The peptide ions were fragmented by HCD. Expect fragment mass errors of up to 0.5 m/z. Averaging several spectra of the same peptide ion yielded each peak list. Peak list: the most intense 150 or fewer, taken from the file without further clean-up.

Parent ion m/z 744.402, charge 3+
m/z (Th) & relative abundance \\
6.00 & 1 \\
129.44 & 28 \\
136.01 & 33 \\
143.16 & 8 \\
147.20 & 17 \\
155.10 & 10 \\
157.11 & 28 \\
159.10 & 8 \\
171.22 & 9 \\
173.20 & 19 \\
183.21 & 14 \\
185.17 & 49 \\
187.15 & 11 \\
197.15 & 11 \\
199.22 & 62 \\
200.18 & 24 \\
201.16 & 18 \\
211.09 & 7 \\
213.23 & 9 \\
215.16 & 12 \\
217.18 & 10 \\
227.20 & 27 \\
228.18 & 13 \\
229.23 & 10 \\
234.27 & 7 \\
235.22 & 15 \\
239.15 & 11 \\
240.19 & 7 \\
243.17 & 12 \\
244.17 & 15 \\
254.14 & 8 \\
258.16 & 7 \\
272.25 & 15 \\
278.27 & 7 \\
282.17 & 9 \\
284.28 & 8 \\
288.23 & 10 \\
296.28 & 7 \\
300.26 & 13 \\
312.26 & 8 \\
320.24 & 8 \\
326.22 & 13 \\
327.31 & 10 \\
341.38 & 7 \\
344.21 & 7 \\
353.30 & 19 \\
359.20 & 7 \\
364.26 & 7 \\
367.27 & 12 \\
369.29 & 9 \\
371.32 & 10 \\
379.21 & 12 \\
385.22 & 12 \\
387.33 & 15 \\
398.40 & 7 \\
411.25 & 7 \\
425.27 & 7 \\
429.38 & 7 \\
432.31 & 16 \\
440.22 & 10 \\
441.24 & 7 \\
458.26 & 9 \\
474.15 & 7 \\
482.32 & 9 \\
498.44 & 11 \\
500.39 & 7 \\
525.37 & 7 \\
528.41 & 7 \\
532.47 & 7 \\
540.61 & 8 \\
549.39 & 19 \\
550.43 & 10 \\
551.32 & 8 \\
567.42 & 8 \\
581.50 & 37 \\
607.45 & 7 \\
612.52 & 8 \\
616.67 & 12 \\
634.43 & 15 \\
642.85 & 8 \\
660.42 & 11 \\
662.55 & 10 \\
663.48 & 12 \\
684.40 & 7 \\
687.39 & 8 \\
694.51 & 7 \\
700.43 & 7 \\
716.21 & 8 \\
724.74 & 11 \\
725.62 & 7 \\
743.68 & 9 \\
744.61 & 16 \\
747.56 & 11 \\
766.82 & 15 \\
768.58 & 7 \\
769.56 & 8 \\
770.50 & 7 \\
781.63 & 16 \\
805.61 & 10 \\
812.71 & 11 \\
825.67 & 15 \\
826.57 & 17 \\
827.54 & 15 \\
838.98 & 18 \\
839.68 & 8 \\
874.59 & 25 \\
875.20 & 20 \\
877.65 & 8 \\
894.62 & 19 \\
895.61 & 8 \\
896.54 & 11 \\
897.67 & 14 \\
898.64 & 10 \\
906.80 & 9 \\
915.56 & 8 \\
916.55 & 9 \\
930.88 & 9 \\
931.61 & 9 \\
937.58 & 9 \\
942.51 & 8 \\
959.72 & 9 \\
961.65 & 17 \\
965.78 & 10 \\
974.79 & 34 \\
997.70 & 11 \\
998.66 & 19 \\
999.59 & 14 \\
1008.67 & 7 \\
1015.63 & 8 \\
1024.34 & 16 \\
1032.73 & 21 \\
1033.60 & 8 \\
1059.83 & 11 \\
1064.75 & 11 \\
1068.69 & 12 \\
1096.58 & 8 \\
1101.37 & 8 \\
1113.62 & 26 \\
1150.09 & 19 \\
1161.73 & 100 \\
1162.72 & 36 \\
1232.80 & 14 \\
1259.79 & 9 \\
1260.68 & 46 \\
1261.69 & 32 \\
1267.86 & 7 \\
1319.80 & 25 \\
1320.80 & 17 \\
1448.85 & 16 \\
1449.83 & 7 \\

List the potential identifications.
IAVSIADLESAPGLFLSDREK
Posterior probability: 99%
Other contenders: none close

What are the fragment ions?
y1 = 147.20 | a2 = 157.11 | b2 = 185.17 | y2-H2O = 258.16 | b3 = 284.28 | b4-H2O = 353.30 | b4 = 371.32 | y3 = 432.31 | b10^2 = 500.39 | y10^2 = 581.50 | y5 = 634.43 | y12^2 or b14-H2O^2 = 660.42 | y6 = 747.56 | y14^2 = 781.63 | y15^2 = 838.98 | y16^2 = 874.59 | y7 or b9-H2O = 894.62 | y18^2 = 974.79 | y19^2 = 1024.34 | y20^2 = 1059.83 | y9 = 1064.75 | y10 = 1161.73 | y10 iso1 = 1162.72 | y11 = 1232.80 | y12 = 1319.80 | y12 iso1 = 1320.80 | y13 = 1448.85 | y13 iso1 = 1449.83

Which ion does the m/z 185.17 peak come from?
m/z 185.17, ion b2, the first 2 residues (IA), charge 1+.

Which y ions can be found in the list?
y1, y3, y5, y6, y9, y10, y11, y12, y13, y14, y15, y16, y18, y19 and y20.

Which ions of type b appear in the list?
b2, b3, b4 and b10.